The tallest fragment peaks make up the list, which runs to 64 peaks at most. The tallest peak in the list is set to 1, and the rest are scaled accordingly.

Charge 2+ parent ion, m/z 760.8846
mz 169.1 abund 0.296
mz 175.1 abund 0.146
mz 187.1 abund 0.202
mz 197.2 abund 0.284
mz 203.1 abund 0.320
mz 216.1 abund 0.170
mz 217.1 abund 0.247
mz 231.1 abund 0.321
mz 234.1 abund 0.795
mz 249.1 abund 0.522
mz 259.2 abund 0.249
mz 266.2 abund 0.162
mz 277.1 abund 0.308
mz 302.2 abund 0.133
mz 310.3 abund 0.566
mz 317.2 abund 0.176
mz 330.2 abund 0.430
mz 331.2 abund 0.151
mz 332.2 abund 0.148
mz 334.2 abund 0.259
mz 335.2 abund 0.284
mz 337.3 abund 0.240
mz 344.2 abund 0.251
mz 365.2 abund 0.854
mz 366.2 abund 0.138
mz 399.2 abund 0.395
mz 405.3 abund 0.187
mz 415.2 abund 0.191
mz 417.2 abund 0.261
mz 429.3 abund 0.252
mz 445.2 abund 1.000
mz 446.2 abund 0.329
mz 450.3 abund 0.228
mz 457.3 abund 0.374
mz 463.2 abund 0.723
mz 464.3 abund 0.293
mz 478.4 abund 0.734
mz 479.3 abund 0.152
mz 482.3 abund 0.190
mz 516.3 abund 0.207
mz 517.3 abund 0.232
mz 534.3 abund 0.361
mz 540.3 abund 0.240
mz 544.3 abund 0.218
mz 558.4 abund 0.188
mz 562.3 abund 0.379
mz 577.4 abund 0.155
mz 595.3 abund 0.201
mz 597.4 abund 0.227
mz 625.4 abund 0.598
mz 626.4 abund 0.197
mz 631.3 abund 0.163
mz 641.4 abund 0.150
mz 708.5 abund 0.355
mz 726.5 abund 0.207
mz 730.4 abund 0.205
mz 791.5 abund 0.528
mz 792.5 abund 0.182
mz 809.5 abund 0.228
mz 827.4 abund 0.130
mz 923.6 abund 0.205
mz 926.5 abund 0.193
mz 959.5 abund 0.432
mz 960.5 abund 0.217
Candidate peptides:
  EFADVPAPVLFTTN [confident]
PTMs: none; Chemical formula: C71H105N15O22; Theoretical neutral mass: 1519.7559 Da; Neutral mass: 1519.755 Da; Residues whose order the peaks leave open: E1-F2, A3-D4, P6-A7, T13-N14
Peaks accounted for:
445.2,b4-18
234.1,y2
463.2,b4
791.5,y7
249.1,a2
959.5,y9
330.2,b3-18
562.3,b5
534.3,a5
446.2,b4-18 13C
277.1,b2
335.2,y3
259.2,b2-18
217.1,y2-17
809.5,b8-18
544.3,b5-18
960.5,y9 13C
730.4,b7
595.3,y5
926.5,b9
482.3,y4
792.5,y7 13C
317.2,y3-18
216.1,y2-18
631.3,a6
641.4,b6-18
827.4,b8

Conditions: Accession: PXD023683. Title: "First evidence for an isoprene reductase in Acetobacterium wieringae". Sample conditions: organism: enrichment culture (Acetobacterium wieringae and Comamonas sp.); material: cells; medium: H2/bicarbonate minimal medium; treatment: no isoprene; time: 10 days. Enzyme used for proteolysis: trypsin. Mass spectrometer Orbitrap Fusion Lumos, fragmentation HCD. Fragments were measured at unit resolution, so match them within 0.5 m/z.